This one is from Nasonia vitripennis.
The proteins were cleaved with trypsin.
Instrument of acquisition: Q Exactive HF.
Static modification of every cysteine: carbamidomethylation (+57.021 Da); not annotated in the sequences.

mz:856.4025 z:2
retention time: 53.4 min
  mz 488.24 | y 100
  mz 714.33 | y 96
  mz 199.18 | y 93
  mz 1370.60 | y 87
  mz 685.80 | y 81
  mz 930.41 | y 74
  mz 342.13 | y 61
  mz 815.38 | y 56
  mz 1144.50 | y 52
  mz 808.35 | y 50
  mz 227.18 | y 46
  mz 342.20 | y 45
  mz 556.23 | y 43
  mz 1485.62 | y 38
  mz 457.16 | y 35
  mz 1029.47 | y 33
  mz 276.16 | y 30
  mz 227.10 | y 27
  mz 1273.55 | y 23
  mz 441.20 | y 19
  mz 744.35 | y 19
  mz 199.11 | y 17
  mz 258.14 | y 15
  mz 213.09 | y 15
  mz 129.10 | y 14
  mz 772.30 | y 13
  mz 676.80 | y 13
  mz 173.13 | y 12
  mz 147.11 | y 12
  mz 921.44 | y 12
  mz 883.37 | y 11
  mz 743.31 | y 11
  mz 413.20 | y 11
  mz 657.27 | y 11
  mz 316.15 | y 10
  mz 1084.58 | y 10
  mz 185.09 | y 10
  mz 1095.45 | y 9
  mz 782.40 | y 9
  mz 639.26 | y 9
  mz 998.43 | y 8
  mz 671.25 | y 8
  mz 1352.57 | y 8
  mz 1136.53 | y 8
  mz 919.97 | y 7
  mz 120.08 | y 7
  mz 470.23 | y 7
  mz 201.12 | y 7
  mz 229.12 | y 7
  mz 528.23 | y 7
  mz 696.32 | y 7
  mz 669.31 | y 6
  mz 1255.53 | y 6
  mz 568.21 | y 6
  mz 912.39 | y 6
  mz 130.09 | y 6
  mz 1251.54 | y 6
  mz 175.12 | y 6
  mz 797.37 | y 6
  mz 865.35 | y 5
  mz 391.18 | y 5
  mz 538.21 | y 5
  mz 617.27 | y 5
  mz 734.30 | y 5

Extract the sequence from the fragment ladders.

At charge 2+, a precursor m/z of 856.4025 gives a neutral mass of 1710.790 Da.

For the y series, read from the C-terminus and start from water plus a proton (19.018):
y1 147.11: +128.09 = K
y2 276.16: +129.05 = E
y3 391.18: +115.02 = D
y4 488.24: +97.06 = P
y5 617.27: +129.03 = E
y6 714.33: +97.06 = P
y7 815.38: +101.05 = T
y8 930.41: +115.03 = D
y9 1029.47: +99.06 = V
y10 1144.50: +115.03 = D
y11 1273.55: +129.05 = E
y12 1370.60: +97.05 = P
y13 1485.62: +115.02 = D
Difference between MH+ and the last y ion: 226.18 = tentatively L/I + L/I

Take a proton (1.007) as the start and read the b series from the N-terminus:
b2 227.18: +226.17 = tentatively L/I + L/I
b3 342.20: +115.02 = D
b? 782.40: +440.20 = a stretch of undetermined residues

Putting the steps together: [226.17 Da]DPEDVDTPEPDEK. This is not a full sequence.

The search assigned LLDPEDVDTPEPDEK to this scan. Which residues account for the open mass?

226.17 Da is LL, whose residues add up to 226.168.
Calculated mass 1710.784 Da; observed 1710.790 Da.

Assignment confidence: firm
Assigned peaks: 129.10 = y1-H2O, 130.09 = y1-NH3, 147.11 = y1, 185.09 = int. DP-CO, 199.11 = int. TP, 199.18 = a2, 201.12 = int. LD-CO, 213.09 = int. DP, 227.10 = int. PE, 227.18 = b2, 229.12 = int. LD, 258.14 = y2-H2O, 276.16 = y2, 316.15 = int. VDT, 342.13 = int. DPE, 342.20 = b3, 391.18 = y3, 413.20 = int. VDTP, 441.20 = int. PEDV, 457.16 = int. DPED, 470.23 = y4-H2O, 488.24 = y4, 556.23 = int. PEDVD, 617.27 = y5, 657.27 = int. PEDVDT, 676.80 = y12-H2O^2, 685.80 = y12^2, 696.32 = y6-H2O, 714.33 = y6, 743.31 = y13^2, 782.40 = b7, 797.37 = y7-H2O, 815.38 = y7, 912.39 = y8-H2O, 930.41 = y8, 1029.47 = y9, 1144.50 = y10, 1255.53 = y11-H2O, 1273.55 = y11, 1352.57 = y12-H2O, 1370.60 = y12, 1485.62 = y13